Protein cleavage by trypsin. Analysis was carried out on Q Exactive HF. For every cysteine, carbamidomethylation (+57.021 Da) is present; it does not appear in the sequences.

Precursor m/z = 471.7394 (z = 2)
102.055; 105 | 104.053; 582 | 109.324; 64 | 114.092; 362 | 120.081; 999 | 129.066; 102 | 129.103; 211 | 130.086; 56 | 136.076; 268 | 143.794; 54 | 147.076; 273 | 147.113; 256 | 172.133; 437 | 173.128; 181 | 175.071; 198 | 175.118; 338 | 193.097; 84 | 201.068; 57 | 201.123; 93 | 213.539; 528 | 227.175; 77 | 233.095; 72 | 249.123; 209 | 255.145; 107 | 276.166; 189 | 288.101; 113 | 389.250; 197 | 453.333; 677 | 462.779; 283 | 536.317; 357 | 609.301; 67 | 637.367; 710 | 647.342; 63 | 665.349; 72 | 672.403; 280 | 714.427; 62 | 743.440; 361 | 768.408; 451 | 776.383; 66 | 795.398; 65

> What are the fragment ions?
120.081 = imm F; 637.367 = y5; 104.053 = imm M; 768.408 = y6; 536.317 = y4; 175.118 = y1; 147.076 = a2; 249.123 = internal TF; 175.071 = b2; 389.250 = y3; 276.166 = y2; 288.101 = b3-H2O; 233.095 = internal MT

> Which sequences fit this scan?
SSMTFLTR (confident)

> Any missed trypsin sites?
The peptide contains none.

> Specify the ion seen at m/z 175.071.
The peak at m/z 175.071 is assigned to b2, which represents the first 2 residues (SS), charge 1+.